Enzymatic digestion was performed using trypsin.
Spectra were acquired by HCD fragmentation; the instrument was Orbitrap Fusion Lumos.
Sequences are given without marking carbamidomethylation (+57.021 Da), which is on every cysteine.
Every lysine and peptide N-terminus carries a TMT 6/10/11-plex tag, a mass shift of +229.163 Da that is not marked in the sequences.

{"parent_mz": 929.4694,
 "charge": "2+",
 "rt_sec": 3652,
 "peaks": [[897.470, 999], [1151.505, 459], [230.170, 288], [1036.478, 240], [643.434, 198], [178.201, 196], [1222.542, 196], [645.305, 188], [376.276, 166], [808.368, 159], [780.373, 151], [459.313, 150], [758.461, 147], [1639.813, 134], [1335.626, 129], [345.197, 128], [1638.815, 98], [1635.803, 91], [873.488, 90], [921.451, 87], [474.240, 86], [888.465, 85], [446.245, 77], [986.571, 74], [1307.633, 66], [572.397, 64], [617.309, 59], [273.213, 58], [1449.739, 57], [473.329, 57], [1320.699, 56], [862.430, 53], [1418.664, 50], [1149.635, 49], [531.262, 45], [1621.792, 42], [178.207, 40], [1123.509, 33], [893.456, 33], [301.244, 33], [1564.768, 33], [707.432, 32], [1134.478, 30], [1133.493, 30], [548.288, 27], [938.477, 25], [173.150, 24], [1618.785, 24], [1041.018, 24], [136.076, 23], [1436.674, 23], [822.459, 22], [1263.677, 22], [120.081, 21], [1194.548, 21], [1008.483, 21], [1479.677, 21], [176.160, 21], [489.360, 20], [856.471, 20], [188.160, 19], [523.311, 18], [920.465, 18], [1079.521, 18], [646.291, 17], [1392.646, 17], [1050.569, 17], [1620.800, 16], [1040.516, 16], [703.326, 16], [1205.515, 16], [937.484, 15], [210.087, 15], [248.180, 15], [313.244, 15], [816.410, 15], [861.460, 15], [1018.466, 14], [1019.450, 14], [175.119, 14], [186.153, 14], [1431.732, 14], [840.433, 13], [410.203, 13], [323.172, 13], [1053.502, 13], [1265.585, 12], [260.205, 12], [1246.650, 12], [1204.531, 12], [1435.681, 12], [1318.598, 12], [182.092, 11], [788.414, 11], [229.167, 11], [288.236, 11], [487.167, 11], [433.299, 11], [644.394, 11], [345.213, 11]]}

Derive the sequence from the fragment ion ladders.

In neutral form, the 2+ precursor at m/z 929.4694 has a mass of 1856.924 Da.

y-ion series, C-terminus onward, starting at 19.018 (water plus a proton):
y1 376.276: +357.258 = K(+229.16)
y2 523.311: +147.035 = M(+15.99)
y4 707.432: +184.121 = a gap that could be A + L/I
y5 822.459: +115.027 = D
y6 937.484: +115.025 = D
y7 1050.569: +113.085 = L/I
Gap between the last y ion and the whole peptide (MH+): 807.36 = residues left unassigned

With a proton (1.007) as the starting point, the b ladder from the N-terminus reads:
b1 345.197: +344.190 = D with the terminal +229.16
b2 474.240: +129.043 = E
b3 531.262: +57.022 = G
b4 645.305: +114.043 = N
b5 808.368: +163.063 = Y
b6 921.451: +113.083 = L/I
b7 1036.478: +115.027 = D
b8 1151.505: +115.027 = D
b9 1222.542: +71.037 = A
b10 1335.626: +113.084 = L/I
Difference between MH+ less water and the last b ion: 504.29 = a gap that could be K(+229.16) + M(+15.99)

The matched sequence, DEGNYLDDALM(ox)K, has a theoretical mass of 1856.923 Da. The masses do not tell L from I, so that choice is not read from the ladders.

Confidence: 0.99
Ions assigned: {"immonium Y": 136.076, "cleaved tag": 230.170, "b1": 345.197, "y1": 376.276, "a2": 446.245, "y2-CH4SO": 459.313, "b2": 474.240, "y2": 523.311, "b3": 531.262, "y3-CH4SO": 572.397, "a4": 617.309, "y4-CH4SO": 643.434, "b4": 645.305, "y4": 707.432, "y5-CH4SO": 758.461, "a5": 780.373, "b5": 808.368, "y5": 822.459, "y6-CH4SO": 873.488, "a6": 893.456, "precursor-CH4SO^2": 897.470, "precursor-H2O^2": 920.465, "b6": 921.451, "y6": 937.484, "y7-CH4SO": 986.571, "a7": 1008.483, "b7-H2O": 1018.466, "b7-NH3": 1019.450, "b7": 1036.478, "y7": 1050.569, "a8": 1123.509, "b8-H2O": 1133.493, "b8-NH3": 1134.478, "y8-CH4SO": 1149.635, "b8": 1151.505, "a9": 1194.548, "b9-H2O": 1204.531, "b9-NH3": 1205.515, "b9": 1222.542, "y9-CH4SO": 1263.677, "a10": 1307.633, "b10-NH3": 1318.598, "y10-CH4SO": 1320.699, "b10": 1335.626, "b11-CH4SO": 1418.664, "y11-CH4SO": 1449.739}